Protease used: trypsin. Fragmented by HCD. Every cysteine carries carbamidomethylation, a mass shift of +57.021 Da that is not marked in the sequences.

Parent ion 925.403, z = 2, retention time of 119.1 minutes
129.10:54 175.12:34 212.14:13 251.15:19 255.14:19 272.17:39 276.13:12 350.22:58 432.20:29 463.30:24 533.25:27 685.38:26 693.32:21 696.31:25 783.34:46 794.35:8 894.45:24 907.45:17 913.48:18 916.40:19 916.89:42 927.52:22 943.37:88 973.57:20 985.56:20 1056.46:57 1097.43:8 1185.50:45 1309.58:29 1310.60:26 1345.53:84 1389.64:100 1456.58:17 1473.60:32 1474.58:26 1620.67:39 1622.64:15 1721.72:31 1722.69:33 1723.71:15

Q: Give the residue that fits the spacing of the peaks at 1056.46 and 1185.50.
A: It works out to 129.04, which fits glutamate (E) (residue mass 129.04).

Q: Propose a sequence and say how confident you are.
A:
1) KTFQCELCSYTCPR, 0.99

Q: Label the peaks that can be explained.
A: 175.12: y1 | 212.14: b2-H2O | 255.14: y2-NH3 | 272.17: y2 | 276.13: int FQ | 432.20: y3 | 533.25: y4 | 696.31: y5 | 783.34: y6 | 794.35: b6 | 916.40: parent-H2O 2+ | 916.89: parent-NH3 2+ | 943.37: y7 | 1056.46: y8 | 1185.50: y9 | 1345.53: y10 | 1456.58: y11-NH3 | 1473.60: y11 | 1620.67: y12 | 1721.72: y13

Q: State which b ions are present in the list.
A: b6.

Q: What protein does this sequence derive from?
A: Transcriptional repressor CTCF (CTCF, P49711), residues 264 to 277.

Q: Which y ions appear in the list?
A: y1, y2, y3, y4, y5, y6, y7, y8, y9, y10, y11, y12 and y13.

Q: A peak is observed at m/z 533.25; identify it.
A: m/z 533.25 is y4: the last 4 residues (TCPR), charge 1+.